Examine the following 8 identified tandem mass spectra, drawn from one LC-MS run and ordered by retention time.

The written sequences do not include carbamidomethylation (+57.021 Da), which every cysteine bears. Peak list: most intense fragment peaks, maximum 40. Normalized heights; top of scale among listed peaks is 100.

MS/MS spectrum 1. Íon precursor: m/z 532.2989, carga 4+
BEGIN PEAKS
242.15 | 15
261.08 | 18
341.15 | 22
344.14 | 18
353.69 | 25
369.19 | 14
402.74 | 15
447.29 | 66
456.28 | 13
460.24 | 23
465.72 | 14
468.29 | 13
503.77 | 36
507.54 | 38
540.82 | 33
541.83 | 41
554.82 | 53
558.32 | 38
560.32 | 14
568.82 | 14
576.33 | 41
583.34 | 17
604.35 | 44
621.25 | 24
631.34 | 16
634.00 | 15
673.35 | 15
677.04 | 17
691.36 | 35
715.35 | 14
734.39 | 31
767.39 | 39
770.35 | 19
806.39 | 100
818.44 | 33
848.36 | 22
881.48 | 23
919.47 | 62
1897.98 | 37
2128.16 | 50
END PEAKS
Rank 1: VKEVAKPNELVLDDETAKK
ID confidence: 0.90
Monoisotopic mass: 2125.1630 Da | Error: +1.6 ppm | Intensity explained: 45%
Annotated peaks:
BEGIN PEAKS
242.15 | 15 ?
261.08 | 18 ?
341.15 | 22 int. PNE
344.14 | 18 int. LDD
353.69 | 25 ?
369.19 | 14 ?
402.74 | 15 ?
447.29 | 66 y4
456.28 | 13 b4
460.24 | 23 y8^2+
465.72 | 14 ?
468.29 | 13 ?
503.77 | 36 ?
507.54 | 38 ?
540.82 | 33 ?
541.83 | 41 ?
554.82 | 53 b10^2+
558.32 | 38 y5-H2O
560.32 | 14 ?
568.82 | 14 ?
576.33 | 41 y5
583.34 | 17 ?
604.35 | 44 b11^2+
621.25 | 24 ?
631.34 | 16 ?
634.00 | 15 ?
673.35 | 15 y6-H2O
677.04 | 17 ?
691.36 | 35 y6
715.35 | 14 ?
734.39 | 31 ?
767.39 | 39 ?
770.35 | 19 ?
806.39 | 100 y7
818.44 | 33 ?
848.36 | 22 ?
881.48 | 23 ?
919.47 | 62 y8
1897.98 | 37 ?
2128.16 | 50 ?
END PEAKS

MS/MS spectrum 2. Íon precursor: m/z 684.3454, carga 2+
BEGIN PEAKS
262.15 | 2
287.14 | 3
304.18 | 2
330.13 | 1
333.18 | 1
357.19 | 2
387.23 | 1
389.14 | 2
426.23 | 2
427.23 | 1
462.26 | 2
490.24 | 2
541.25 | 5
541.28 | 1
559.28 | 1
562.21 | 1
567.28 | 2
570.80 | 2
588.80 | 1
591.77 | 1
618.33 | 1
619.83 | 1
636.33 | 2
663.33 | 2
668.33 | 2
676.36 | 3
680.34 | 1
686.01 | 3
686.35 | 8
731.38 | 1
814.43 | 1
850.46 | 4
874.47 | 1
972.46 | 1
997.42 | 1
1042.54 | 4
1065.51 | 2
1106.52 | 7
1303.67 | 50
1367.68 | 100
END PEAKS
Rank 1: FRGELQM[Oxidation]LDSR
ID confidence: 0.90
Monoisotopic mass: 1366.6663 Da | Error: +7.2 ppm | Intensity explained: 52%
Annotated peaks:
BEGIN PEAKS
262.15 | 2 y2
287.14 | 3 ?
304.18 | 2 b2
330.13 | 1 ?
333.18 | 1 ?
357.19 | 2 b6-H2O^2+
387.23 | 1 ?
389.14 | 2 ?
426.23 | 2 ?
427.23 | 1 ?
462.26 | 2 ?
490.24 | 2 b4
541.25 | 5 ?
541.28 | 1 ?
559.28 | 1 ?
562.21 | 1 ?
567.28 | 2 ?
570.80 | 2 ?
588.80 | 1 ?
591.77 | 1 ?
618.33 | 1 ?
619.83 | 1 ?
636.33 | 2 ?
663.33 | 2 ?
668.33 | 2 ?
676.36 | 3 ?
680.34 | 1 ?
686.01 | 3 ?
686.35 | 8 ?
731.38 | 1 b6
814.43 | 1 ?
850.46 | 4 ?
874.47 | 1 ?
972.46 | 1 ?
997.42 | 1 ?
1042.54 | 4 b9-CH4SO
1065.51 | 2 ?
1106.52 | 7 b9
1303.67 | 50 ?
1367.68 | 100 parent
END PEAKS

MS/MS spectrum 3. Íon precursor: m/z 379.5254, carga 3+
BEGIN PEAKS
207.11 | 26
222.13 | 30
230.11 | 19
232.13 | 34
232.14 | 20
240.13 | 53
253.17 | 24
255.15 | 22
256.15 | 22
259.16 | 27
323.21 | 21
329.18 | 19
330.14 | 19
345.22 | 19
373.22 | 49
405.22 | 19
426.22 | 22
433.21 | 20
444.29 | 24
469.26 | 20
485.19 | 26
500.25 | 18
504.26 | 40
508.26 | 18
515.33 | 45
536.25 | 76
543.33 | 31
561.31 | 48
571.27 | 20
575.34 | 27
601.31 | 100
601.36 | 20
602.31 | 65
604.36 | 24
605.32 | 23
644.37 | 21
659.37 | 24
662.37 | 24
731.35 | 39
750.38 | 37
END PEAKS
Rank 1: MEKFPMTPR
ID confidence: 0.90
Monoisotopic mass: 1135.5518 Da | Error: +2.2 ppm | Intensity explained: 26%
Annotated peaks:
BEGIN PEAKS
207.11 | 26 ?
222.13 | 30 ?
230.11 | 19 ?
232.13 | 34 ?
232.14 | 20 ?
240.13 | 53 ?
253.17 | 24 ?
255.15 | 22 ?
256.15 | 22 ?
259.16 | 27 ?
323.21 | 21 ?
329.18 | 19 ?
330.14 | 19 ?
345.22 | 19 ?
373.22 | 49 y3
405.22 | 19 ?
426.22 | 22 ?
433.21 | 20 ?
444.29 | 24 ?
469.26 | 20 ?
485.19 | 26 ?
500.25 | 18 ?
504.26 | 40 y4
508.26 | 18 a4
515.33 | 45 ?
536.25 | 76 b4
543.33 | 31 ?
561.31 | 48 ?
571.27 | 20 ?
575.34 | 27 ?
601.31 | 100 y5
601.36 | 20 ?
602.31 | 65 ?
604.36 | 24 ?
605.32 | 23 ?
644.37 | 21 ?
659.37 | 24 ?
662.37 | 24 ?
731.35 | 39 y6-NH3
750.38 | 37 ?
END PEAKS

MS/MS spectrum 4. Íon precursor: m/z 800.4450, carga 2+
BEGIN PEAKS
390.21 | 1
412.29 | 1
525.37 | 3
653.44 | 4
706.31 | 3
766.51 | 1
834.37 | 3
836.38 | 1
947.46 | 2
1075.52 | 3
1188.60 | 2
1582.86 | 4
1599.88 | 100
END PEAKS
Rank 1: KAVLLQLQSNDQSR
ID confidence: 0.90
Monoisotopic mass: 1598.8740 Da | Error: +0.9 ppm | Intensity explained: 96%
Annotated peaks:
BEGIN PEAKS
390.21 | 1 y3
412.29 | 1 b4
525.37 | 3 b5
653.44 | 4 b6
706.31 | 3 y6
766.51 | 1 b7
834.37 | 3 y7
836.38 | 1 ?
947.46 | 2 y8
1075.52 | 3 y9
1188.60 | 2 y10
1582.86 | 4 ?
1599.88 | 100 parent
END PEAKS

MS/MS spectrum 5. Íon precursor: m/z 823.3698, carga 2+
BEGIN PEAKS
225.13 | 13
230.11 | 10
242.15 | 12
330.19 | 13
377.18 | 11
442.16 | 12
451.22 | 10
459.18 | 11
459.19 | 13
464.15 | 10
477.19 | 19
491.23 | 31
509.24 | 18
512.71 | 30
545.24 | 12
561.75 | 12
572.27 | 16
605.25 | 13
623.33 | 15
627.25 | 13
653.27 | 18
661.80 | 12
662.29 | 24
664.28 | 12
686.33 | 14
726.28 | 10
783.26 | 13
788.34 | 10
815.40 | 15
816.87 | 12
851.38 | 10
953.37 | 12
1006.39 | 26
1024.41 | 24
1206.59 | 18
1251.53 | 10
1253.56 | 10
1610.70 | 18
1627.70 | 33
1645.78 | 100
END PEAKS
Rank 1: IQSGADSM[Oxidation]M[Oxidation]ALNAGTF
ID confidence: 0.90
Monoisotopic mass: 1644.7124 Da | Error: +7.7 ppm | Intensity explained: 26%
Annotated peaks:
BEGIN PEAKS
225.13 | 13 ?
230.11 | 10 int. AGT
242.15 | 12 b2
330.19 | 13 ?
377.18 | 11 y4-H2O
442.16 | 12 ?
451.22 | 10 ?
459.18 | 11 ?
459.19 | 13 ?
464.15 | 10 ?
477.19 | 19 ?
491.23 | 31 y5-H2O
509.24 | 18 y5
512.71 | 30 ?
545.24 | 12 ?
561.75 | 12 ?
572.27 | 16 b6
605.25 | 13 ?
623.33 | 15 ?
627.25 | 13 ?
653.27 | 18 ?
661.80 | 12 ?
662.29 | 24 ?
664.28 | 12 ?
686.33 | 14 ?
726.28 | 10 ?
783.26 | 13 ?
788.34 | 10 b8-H2O
815.40 | 15 ?
816.87 | 12 ?
851.38 | 10 ?
953.37 | 12 b9
1006.39 | 26 b10-H2O
1024.41 | 24 b10
1206.59 | 18 ?
1251.53 | 10 b12
1253.56 | 10 ?
1610.70 | 18 ?
1627.70 | 33 ?
1645.78 | 100 ?
END PEAKS

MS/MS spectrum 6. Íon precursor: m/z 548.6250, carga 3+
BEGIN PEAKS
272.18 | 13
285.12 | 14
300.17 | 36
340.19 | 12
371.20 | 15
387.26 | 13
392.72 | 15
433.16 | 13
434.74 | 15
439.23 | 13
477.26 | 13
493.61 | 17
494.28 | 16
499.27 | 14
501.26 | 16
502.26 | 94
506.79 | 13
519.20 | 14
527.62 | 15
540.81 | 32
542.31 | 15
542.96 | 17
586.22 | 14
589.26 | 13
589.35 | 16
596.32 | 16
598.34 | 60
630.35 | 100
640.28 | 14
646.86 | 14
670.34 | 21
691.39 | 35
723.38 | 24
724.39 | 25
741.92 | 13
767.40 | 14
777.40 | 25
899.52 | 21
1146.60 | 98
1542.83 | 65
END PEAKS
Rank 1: TPWIANLAM[Oxidation]KPETR
ID confidence: 0.90
Monoisotopic mass: 1642.8501 Da | Error: +1.9 ppm | Intensity explained: 50%
Annotated peaks:
BEGIN PEAKS
272.18 | 13 int. WI-CO
285.12 | 14 ?
300.17 | 36 int. WI
340.19 | 12 ?
371.20 | 15 ?
387.26 | 13 ?
392.72 | 15 ?
433.16 | 13 ?
434.74 | 15 ?
439.23 | 13 ?
477.26 | 13 ?
493.61 | 17 ?
494.28 | 16 ?
499.27 | 14 ?
501.26 | 16 ?
502.26 | 94 y4
506.79 | 13 ?
519.20 | 14 ?
527.62 | 15 ?
540.81 | 32 ?
542.31 | 15 ?
542.96 | 17 parent-NH3^3+
586.22 | 14 ?
589.26 | 13 ?
589.35 | 16 ?
596.32 | 16 ?
598.34 | 60 ?
630.35 | 100 y5
640.28 | 14 ?
646.86 | 14 ?
670.34 | 21 ?
691.39 | 35 y12-CH4SO^2+
723.38 | 24 y12^2+
724.39 | 25 ?
741.92 | 13 ?
767.40 | 14 ?
777.40 | 25 y6
899.52 | 21 ?
1146.60 | 98 y10
1542.83 | 65 y13
END PEAKS

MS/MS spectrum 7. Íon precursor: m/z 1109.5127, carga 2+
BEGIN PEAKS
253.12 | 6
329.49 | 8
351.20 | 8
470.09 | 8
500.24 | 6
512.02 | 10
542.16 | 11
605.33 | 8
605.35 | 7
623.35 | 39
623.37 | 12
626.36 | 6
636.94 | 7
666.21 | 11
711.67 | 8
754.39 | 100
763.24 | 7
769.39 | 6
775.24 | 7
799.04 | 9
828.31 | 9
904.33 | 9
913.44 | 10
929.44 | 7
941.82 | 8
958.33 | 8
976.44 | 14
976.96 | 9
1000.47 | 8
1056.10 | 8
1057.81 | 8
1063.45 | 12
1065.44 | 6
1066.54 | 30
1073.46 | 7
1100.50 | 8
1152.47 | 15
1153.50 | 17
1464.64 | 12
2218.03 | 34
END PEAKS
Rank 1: HAISTIMPSQPVQM[Oxidation]FEGEEA
ID confidence: 0.90
Monoisotopic mass: 2217.0082 Da | Error: +1.2 ppm | Intensity explained: 51%
Annotated peaks:
BEGIN PEAKS
253.12 | 6 ?
329.49 | 8 ?
351.20 | 8 ?
470.09 | 8 ?
500.24 | 6 ?
512.02 | 10 ?
542.16 | 11 ?
605.33 | 8 ?
605.35 | 7 b6-H2O
623.35 | 39 b6
623.37 | 12 ?
626.36 | 6 ?
636.94 | 7 ?
666.21 | 11 ?
711.67 | 8 ?
754.39 | 100 b7
763.24 | 7 ?
769.39 | 6 b14^2+
775.24 | 7 ?
799.04 | 9 ?
828.31 | 9 y7
904.33 | 9 ?
913.44 | 10 ?
929.44 | 7 ?
941.82 | 8 ?
958.33 | 8 ?
976.44 | 14 ?
976.96 | 9 ?
1000.47 | 8 b18^2+
1056.10 | 8 ?
1057.81 | 8 ?
1063.45 | 12 ?
1065.44 | 6 ?
1066.54 | 30 b10
1073.46 | 7 ?
1100.50 | 8 parent-H2O^2+
1152.47 | 15 y10
1153.50 | 17 ?
1464.64 | 12 y13
2218.03 | 34 parent
END PEAKS

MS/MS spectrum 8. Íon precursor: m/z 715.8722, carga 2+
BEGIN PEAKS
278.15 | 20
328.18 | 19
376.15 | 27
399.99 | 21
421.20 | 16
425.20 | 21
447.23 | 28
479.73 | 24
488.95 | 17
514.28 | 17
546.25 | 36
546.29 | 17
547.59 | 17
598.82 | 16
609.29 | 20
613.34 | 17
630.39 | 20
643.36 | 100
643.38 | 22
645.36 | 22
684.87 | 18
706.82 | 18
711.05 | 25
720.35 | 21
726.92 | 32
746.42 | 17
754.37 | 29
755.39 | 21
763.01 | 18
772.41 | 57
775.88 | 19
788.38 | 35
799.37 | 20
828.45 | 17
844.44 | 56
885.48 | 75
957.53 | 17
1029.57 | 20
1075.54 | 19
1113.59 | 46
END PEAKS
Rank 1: AVM[Oxidation]DLLEPVWNK
ID confidence: 0.90
Monoisotopic mass: 1429.7275 Da | Error: +1.6 ppm | Intensity explained: 38%
Annotated peaks:
BEGIN PEAKS
278.15 | 20 ?
328.18 | 19 ?
376.15 | 27 int. M[Oxidation]DL
399.99 | 21 ?
421.20 | 16 ?
425.20 | 21 ?
447.23 | 28 y3
479.73 | 24 ?
488.95 | 17 ?
514.28 | 17 ?
546.25 | 36 b5
546.29 | 17 ?
547.59 | 17 ?
598.82 | 16 ?
609.29 | 20 ?
613.34 | 17 ?
630.39 | 20 ?
643.36 | 100 y5
643.38 | 22 ?
645.36 | 22 ?
684.87 | 18 ?
706.82 | 18 ?
711.05 | 25 ?
720.35 | 21 ?
726.92 | 32 ?
746.42 | 17 ?
754.37 | 29 ?
755.39 | 21 ?
763.01 | 18 ?
772.41 | 57 y6
775.88 | 19 ?
788.38 | 35 b7
799.37 | 20 ?
828.45 | 17 ?
844.44 | 56 ?
885.48 | 75 y7
957.53 | 17 ?
1029.57 | 20 ?
1075.54 | 19 ?
1113.59 | 46 y9
END PEAKS

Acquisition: The sample originates from Brucella abortus. The sample: material: cell lysate; extract: Strep-tag affinity pull-down of MpcA (MagStrep XT beads). Protease: trypsin. The instrument was timsTOF Pro.